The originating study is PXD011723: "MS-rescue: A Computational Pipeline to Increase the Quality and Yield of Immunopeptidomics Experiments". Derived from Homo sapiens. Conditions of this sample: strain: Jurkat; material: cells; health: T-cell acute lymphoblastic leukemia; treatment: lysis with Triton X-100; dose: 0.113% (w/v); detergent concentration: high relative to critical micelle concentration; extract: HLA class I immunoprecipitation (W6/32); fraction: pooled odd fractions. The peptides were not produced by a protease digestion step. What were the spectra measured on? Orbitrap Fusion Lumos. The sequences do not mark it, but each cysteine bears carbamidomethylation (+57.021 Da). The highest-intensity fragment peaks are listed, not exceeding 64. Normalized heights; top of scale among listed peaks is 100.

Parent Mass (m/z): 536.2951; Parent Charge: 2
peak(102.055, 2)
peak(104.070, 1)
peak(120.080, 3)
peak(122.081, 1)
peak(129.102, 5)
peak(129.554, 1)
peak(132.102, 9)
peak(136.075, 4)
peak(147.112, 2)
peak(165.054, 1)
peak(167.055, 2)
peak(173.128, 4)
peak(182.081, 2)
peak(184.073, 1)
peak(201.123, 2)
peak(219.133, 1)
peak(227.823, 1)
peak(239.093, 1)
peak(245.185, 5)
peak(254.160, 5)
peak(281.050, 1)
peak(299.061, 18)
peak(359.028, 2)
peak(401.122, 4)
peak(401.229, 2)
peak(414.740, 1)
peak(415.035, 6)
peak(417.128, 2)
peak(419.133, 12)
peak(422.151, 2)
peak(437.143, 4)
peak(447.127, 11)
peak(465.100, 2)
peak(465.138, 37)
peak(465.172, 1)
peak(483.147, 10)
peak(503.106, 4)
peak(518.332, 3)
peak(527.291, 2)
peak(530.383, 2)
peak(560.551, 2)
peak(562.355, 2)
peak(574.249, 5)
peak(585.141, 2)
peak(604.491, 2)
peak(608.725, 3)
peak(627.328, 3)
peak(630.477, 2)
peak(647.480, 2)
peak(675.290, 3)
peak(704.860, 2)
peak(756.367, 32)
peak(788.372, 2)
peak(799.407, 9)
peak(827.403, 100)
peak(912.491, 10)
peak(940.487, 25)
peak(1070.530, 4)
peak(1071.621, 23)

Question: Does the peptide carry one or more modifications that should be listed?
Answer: The answer is no.

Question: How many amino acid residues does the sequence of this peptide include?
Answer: 9 residues in total.

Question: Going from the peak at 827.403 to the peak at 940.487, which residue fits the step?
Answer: Gap 113.084: leucine or isoleucine (L/I), residue mass 113.084.

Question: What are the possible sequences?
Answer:
- RPFPEEAIL (confidence 0.99)

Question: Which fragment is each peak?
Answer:
102.055 immonium E
120.080 immonium F
132.102 y1
245.185 y2
254.160 b2
401.229 b3
527.291 p-H2O++
627.328 b5
756.367 b6
799.407 a7
827.403 b7
912.491 a8
940.487 b8

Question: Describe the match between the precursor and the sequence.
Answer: The computed m/z is 536.2953; the error is therefore -0.4 ppm.

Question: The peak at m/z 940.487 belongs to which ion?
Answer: m/z 940.487, ion b8, the first 8 residues (RPFPEEAI), charge 1+.

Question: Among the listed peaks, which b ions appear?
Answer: b2, b3, b5, b6, b7 and b8.

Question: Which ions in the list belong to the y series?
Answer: y1 and y2.